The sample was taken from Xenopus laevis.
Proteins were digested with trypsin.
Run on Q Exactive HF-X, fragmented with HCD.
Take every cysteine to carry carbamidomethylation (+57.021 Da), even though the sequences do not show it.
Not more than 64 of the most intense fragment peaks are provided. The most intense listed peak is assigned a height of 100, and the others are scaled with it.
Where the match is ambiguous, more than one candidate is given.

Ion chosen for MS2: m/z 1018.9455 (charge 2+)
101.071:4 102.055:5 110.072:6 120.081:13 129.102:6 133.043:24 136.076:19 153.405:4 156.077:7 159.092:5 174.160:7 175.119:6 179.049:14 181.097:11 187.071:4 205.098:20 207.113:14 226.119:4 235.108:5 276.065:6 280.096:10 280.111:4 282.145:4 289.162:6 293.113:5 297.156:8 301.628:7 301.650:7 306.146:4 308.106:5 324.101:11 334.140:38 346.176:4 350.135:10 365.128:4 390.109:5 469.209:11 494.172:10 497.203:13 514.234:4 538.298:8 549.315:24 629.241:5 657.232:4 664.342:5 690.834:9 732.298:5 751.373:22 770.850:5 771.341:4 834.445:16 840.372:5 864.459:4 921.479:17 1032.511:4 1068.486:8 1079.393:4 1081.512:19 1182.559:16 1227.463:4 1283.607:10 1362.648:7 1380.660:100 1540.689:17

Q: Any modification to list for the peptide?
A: Modifications to report: none.

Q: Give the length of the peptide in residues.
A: 17 residues long.

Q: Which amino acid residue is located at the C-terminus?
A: Arginine [R].

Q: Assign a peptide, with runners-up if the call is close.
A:
* FGEYCPTTCGISDFLNR (confident)

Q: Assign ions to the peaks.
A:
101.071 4 ?
102.055 5 imm. E
110.072 6 ?
120.081 13 imm. F
129.102 6 ?
133.043 24 imm. C(cam)
136.076 19 imm. Y
153.405 4 ?
156.077 7 ?
159.092 5 ?
174.160 7 ?
175.119 6 y1
179.049 14 ?
181.097 11 ?
187.071 4 GE internal
205.098 20 b2
207.113 14 ?
226.119 4 ?
235.108 5 ?
276.065 6 ?
280.096 10 ?
280.111 4 ?
282.145 4 ?
289.162 6 y2
293.113 5 EY internal
297.156 8 ?
301.628 7 ?
301.650 7 ?
306.146 4 a3
308.106 5 ?
324.101 11 YC internal
334.140 38 b3
346.176 4 ?
350.135 10 GEY internal
365.128 4 ?
390.109 5 ?
469.209 11 a4
494.172 10 ?
497.203 13 b4
514.234 4 ?
538.298 8 ?
549.315 24 y4
629.241 5 a5
657.232 4 b5
664.342 5 y5
690.834 9 y12++
732.298 5 ?
751.373 22 y6
770.850 5 y13++
771.341 4 ?
834.445 16 ?
840.372 5 ?
864.459 4 y7
921.479 17 y8
1032.511 4 ?
1068.486 8 ?
1079.393 4 ?
1081.512 19 y9
1182.559 16 y10
1227.463 4 ?
1283.607 10 y11
1362.648 7 y12-H2O
1380.660 100 y12
1540.689 17 y13

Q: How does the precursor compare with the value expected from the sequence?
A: The theoretical value, m/z 1018.9457, yields a relative error of -0.2 ppm.